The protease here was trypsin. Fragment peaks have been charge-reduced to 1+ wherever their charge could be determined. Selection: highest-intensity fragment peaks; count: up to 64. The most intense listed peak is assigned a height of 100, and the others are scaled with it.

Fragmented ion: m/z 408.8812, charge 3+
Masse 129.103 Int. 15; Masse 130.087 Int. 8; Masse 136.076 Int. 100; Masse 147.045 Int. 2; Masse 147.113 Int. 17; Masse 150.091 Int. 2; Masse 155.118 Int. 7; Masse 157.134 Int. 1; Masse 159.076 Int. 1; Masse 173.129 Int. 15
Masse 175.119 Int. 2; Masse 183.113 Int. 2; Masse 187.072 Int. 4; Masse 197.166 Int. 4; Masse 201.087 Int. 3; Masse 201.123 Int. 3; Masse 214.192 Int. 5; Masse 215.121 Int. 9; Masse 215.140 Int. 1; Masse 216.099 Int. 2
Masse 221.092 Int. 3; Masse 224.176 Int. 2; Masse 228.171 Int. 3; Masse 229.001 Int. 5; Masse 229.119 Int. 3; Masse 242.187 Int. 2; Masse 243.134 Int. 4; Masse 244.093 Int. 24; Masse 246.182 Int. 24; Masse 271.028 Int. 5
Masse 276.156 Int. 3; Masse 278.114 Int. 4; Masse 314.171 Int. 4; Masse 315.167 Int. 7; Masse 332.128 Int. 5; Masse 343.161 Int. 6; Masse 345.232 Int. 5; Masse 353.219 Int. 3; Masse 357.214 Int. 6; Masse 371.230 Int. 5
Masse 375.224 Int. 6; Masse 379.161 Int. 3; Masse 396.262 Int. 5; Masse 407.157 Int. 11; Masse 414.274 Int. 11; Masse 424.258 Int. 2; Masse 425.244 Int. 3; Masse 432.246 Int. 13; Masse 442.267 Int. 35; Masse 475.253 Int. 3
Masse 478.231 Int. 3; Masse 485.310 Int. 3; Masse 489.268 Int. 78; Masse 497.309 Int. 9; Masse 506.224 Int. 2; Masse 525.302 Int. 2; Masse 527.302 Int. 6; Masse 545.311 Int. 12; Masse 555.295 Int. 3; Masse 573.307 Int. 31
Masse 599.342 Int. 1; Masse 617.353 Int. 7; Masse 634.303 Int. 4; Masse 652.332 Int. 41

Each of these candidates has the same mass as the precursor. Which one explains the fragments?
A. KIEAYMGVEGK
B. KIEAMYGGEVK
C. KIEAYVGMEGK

B, namely KIEAMYGGEVK. The number of matched b and y ions is 6 for A, 10 for B and 4 for C.

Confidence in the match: high, 99%
Peaks accounted for:
147.11,y1
246.18,y2
375.22,y3
432.25,y4
489.27,y5
652.33,y6
242.19,b2
371.23,b3
442.27,b4
573.31,b5
129.10,y1-H2O
130.09,y1-NH3
228.17,y2-H2O
357.21,y3-H2O
224.18,b2-H2O
353.22,b3-H2O
424.26,b4-H2O
425.24,b4-NH3
555.30,b5-H2O
214.19,a2
414.27,a4
545.31,a5
159.08,internal GE-CO
187.07,internal GE
201.09,internal EA
201.12,internal EV-CO
215.14,internal IE-CO
221.09,internal YG
229.12,internal EV
243.13,internal IE
244.09,internal GGE
278.11,internal YGG
314.17,internal IEA
332.13,internal EAM
343.16,internal GGEV
407.16,internal YGGE
136.08,imm Y